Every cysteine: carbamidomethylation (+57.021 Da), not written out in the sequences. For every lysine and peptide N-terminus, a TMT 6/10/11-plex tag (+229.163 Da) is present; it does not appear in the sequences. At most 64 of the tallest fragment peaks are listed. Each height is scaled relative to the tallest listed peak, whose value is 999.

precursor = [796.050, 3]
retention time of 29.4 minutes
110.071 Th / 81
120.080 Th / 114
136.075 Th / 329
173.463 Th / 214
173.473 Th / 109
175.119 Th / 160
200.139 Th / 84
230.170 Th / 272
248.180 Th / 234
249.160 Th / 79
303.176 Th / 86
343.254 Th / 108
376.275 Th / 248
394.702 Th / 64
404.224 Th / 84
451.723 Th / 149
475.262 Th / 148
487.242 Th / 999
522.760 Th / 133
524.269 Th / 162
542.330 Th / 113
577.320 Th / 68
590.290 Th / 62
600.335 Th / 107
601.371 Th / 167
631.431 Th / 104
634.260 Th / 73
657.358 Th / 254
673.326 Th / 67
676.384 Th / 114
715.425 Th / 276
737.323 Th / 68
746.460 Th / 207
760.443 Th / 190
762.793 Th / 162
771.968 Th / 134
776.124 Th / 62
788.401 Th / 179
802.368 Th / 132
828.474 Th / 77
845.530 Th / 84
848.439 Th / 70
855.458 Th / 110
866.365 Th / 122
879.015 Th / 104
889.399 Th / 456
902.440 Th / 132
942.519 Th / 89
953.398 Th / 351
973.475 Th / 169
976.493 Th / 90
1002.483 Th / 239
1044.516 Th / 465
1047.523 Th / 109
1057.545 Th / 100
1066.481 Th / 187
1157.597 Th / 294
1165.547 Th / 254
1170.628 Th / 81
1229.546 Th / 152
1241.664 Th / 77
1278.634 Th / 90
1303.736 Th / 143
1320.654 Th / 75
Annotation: 175.119: y1, 303.176: y3, 404.224: y4, 475.262: y5, 590.290: y6, 737.323: y7, 866.365: y8, 953.398: y9, 1066.481: y10, 1229.546: y11, 343.254: b1, 600.335: b3, 657.358: b4, 788.401: b5, 902.440: b6, 973.475: b7, 1044.516: b8, 1157.597: b9, 1320.654: b10, 673.326: y7-64, 802.368: y8-64, 889.399: y9-64, 1002.483: y10-64, 1165.547: y11-64, 1278.634: y12-64, 136.075: immonium Y, 230.170: whole tag
Putative peptide: LPCGMNAALYLSEM[Oxidation]DATGAR - very strong, 99%
Modifications: oxidation on M14; Calculated monoisotopic mass: 2385.1330 Da; Matched intensity: 48%; Cleavages seen: 17 of 19; Measured neutral mass: 2385.128 Da

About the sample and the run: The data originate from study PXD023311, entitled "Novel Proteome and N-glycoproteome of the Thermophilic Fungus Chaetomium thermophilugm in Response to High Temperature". The sample comes from Thermochaetoides thermophila. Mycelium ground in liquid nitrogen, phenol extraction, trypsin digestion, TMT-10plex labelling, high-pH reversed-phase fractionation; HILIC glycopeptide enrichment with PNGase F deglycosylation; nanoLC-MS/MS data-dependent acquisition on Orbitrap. Sample conditions: strain: CGMCC 3.17990; material: mycelium; medium: CCM medium; time: 3 days growth; temperature: 30, 50 and 55 °C mixed in one TMT set; fraction: 9. Digest: trypsin. Recorded with HCD fragmentation (instrument: Q Exactive Plus).